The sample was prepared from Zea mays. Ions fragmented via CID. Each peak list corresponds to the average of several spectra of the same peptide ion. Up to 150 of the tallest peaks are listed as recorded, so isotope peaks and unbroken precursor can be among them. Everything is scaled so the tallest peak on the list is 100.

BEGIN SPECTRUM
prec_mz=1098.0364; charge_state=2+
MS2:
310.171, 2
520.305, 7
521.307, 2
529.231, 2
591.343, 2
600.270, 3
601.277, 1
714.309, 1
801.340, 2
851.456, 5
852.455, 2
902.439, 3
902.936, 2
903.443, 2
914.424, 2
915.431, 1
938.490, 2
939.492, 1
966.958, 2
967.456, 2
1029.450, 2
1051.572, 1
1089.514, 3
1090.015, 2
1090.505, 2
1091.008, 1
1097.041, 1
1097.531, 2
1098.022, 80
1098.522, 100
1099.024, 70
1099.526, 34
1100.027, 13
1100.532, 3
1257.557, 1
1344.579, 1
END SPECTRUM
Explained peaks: y2 +YK (310.17); y4 +PL (520.31); y5 +A (591.34); y7 +PY (851.46); y8 +S (938.49); y9 +L (1051.57); y16++ (902.44); y17++ +E (966.96); b4 (529.23); b5 +A (600.27); b6 +N (714.31); b7 +S (801.34); b8 +I (914.42); b9 +D (1029.45); b11 +DL (1257.56); b12 +S (1344.58); p-NH3++ (1089.51); p++ (1098.02); y4 iso1 (521.31); b5 iso1 (601.28); y7 iso1 (852.46); y16++ iso1 (902.94); y16++ iso2 (903.44); b8 iso1 (915.43); y8 iso1 (939.49); y17++ iso1 (967.46); p-NH3++ iso1 (1090.02); p-NH3++ iso2 (1090.51); p-NH3++ iso3 (1091.01); p++ iso1 (1098.52); p++ iso2 (1099.02); p++ iso3 (1099.53)
Suggested sequence: YVEHANSIDDLSPYAPLYK (firm)
Mods: none
Elemental formula: C101H147N23O32
Intensity explained: 95%
Cleavages seen: 14 of 18
Residues whose order the peaks leave open: Y1-V2, P13-Y14, P16-L17, Y18-K19